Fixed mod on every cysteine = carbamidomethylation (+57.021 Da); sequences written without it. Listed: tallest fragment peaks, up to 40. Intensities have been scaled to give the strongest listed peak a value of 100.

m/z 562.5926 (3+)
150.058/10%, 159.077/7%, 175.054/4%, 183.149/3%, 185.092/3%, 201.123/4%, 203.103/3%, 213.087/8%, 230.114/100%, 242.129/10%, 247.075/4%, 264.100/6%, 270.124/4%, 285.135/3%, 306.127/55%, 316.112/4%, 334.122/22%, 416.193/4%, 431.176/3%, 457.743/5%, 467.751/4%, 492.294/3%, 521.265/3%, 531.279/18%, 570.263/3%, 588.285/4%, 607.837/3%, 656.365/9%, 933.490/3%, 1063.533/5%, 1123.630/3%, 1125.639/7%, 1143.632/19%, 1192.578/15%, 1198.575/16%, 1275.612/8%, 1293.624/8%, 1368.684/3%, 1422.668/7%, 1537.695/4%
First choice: KKNREFMEETENM
Reliability: 99%
Lower-ranked matches: none close
Modified residues: none
Molecular formula: C69H112N20O25S2
Precursor error: +0.6 ppm
Share of listed intensity explained: 17%
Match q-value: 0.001
Taxon: Caenorhabditis elegans
Cleavage: one end was not made by the enzyme
Stretches of unproven order: K1-M7
Peak identities:
1192.578 → b9
150.058 → y1
1275.612 → b10-H2O
1293.624 → b10
1422.668 → b11
264.100 → y2
1063.533 → b8
588.285 → b9-NH3²⁺
467.751 → b7²⁺
247.075 → y2-NH3

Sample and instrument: Sample source (organism): Caenorhabditis elegans. Recorded for this sample: strain: syp-4::ha(ie29); gfp::cosa-1(meIs8); genotype: HA-tagged SYP-4, GFP-tagged COSA-1; material: meiotic nuclei from germline; time: young adult (48 hours after L1); medium: peptone-enriched nematode growth medium with E. coli OP50; treatment: bait: anti-HA antibody (SYP-4::HA); extract: anti-HA immunoprecipitation, in-gel digestion. Cleavage enzyme: chymotrypsin.